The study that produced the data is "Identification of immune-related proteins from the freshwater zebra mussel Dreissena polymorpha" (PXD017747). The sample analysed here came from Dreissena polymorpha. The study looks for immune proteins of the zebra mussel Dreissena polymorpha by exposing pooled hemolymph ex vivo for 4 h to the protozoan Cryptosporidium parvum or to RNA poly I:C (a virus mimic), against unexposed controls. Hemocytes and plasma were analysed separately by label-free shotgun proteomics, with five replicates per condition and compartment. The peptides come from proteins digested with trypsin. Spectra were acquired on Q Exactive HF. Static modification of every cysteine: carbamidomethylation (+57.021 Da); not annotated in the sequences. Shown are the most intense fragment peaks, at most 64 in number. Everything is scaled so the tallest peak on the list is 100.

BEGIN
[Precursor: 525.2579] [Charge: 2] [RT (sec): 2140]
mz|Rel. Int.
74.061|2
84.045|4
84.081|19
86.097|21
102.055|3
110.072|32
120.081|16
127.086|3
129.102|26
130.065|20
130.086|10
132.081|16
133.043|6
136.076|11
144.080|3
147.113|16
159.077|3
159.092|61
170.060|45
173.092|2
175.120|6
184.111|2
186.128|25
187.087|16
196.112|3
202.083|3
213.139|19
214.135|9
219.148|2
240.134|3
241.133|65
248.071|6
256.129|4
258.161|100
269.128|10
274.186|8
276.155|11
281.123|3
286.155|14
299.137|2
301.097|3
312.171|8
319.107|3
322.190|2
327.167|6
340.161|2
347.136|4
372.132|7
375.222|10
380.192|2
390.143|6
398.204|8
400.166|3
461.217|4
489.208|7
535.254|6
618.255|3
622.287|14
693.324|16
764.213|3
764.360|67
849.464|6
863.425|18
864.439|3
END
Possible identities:
1) WVAASCVEK 99%
Theoretical neutral mass: 1048.5012 Da; Precursor mass error: +0.1 ppm; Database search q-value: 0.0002; Protein match: C-type lectin domain-containing protein (DPMN_143800, A0A9D4GH20); Residues: 39-47; Neutral mass: 1048.501 Da; Order taken from the database: none
Annotated peaks:
imm. E-H2O 84.045
imm. K-NH3 84.081
imm. E 102.055
y1-H2O 129.102
y1-NH3 130.086
imm. C(cam) 133.043
y1 147.113
int(AS) 159.077
imm. W 159.092
int(SC) 248.071
a2 258.161
y2 276.155
b2 286.155
int(ASC-H2O) 301.097
int(ASC) 319.107
int(SCV) 347.136
y3 375.222
int(AASC) 390.143
y4 535.254
y5 622.287
y6 693.324
y7 764.360
y8 863.425